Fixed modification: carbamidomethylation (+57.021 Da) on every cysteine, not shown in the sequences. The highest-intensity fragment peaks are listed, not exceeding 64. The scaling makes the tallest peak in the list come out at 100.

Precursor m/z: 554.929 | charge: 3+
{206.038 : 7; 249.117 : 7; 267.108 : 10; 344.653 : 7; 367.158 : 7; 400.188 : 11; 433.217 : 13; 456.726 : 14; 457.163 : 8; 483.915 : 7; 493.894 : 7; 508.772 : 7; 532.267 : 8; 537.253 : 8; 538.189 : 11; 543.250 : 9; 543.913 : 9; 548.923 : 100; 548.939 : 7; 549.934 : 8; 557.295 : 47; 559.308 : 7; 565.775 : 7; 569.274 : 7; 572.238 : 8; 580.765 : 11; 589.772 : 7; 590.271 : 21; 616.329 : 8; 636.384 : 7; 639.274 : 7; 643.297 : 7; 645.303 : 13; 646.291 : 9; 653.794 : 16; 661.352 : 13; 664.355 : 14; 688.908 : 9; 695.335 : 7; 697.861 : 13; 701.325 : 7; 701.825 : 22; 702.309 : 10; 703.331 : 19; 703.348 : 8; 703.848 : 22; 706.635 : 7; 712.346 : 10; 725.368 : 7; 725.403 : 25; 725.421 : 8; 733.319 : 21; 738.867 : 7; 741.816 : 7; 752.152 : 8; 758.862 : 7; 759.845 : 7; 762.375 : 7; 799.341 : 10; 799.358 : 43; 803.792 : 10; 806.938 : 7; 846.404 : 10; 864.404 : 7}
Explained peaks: 702.309 y6, 799.358 y7, 400.188 y7²⁺, 456.726 y8²⁺, 589.772 y10²⁺, 653.794 y11²⁺, 703.331 y12²⁺, 864.404 b7, 701.325 b12²⁺, 580.765 y10-H2O²⁺, 645.303 y11-NH3²⁺, 758.862 y13-NH3²⁺, 733.319 b6-H2O, 846.404 b7-H2O, 548.923 precursor-H2O³⁺
Likeliest peptide: EQVQHELPTHSDDK (confidence 99%)
Chemical formula: C69H107N21O27
Calculated monoisotopic mass: 1661.7645 Da
Explained intensity: 37%
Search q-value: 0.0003
From protein: GTP cyclohydrolase-2 (ribA, A0ABY6HTX4)
Position in protein: 203-216
Species: Candidatus Lokiarchaeum
Observed mass: 1661.765 Da
Residues the ladder does not order: E1-Q2, H5-E6, T9-D12, D13-K14

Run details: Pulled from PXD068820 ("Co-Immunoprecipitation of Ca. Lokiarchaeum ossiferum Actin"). Organism of origin: Candidatus Lokiarchaeum ossiferum. Conditions of this sample: material: formaldehyde-crosslinked cell lysate; treatment: anti-Lokiactin antibody pull-down; extract: immunoprecipitation, on-bead digest. The proteins underwent trypsin digestion. Source instrument: timsTOF HT.